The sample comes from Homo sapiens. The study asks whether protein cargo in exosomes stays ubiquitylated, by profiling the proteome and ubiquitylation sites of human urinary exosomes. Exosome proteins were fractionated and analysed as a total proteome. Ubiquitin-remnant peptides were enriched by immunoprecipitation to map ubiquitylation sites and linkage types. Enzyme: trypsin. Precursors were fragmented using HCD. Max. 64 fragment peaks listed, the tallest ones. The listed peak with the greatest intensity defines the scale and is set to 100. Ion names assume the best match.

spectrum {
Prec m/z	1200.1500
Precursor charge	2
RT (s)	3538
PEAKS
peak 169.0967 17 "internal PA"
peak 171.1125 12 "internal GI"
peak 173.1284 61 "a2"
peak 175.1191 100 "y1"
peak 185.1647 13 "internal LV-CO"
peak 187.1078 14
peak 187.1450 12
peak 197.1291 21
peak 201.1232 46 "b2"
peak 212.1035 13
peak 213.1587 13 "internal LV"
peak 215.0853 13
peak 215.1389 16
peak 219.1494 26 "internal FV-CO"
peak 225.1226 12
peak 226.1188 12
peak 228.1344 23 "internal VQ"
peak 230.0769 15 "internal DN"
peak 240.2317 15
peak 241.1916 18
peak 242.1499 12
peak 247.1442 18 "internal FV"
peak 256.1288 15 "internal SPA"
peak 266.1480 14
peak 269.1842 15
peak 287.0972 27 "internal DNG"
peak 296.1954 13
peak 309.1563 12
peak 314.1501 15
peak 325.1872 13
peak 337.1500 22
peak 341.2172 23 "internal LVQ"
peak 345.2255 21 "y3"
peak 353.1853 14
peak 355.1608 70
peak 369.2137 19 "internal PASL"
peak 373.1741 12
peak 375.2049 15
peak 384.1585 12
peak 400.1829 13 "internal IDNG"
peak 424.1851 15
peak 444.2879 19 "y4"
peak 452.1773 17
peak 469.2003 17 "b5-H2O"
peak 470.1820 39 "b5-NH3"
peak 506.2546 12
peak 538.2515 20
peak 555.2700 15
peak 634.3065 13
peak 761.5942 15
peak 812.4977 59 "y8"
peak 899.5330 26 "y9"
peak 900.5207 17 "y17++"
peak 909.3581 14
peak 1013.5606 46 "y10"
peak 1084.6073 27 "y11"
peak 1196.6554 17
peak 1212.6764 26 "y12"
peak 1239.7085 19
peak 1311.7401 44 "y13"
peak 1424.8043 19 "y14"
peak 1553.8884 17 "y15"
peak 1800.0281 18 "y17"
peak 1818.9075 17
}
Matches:
#1 SIDNGIFVQ[+0.9840]LVQANSPASLVGLR 0.85
#2 SIDN[+0.9840]GIFVQLVQANSPASLVGLR 0.10
Modifications: deamidation on Q9 | Formula: C106H175N29O34 | Cleavages seen: 13 of 22 | Observed mass: 2398.285 Da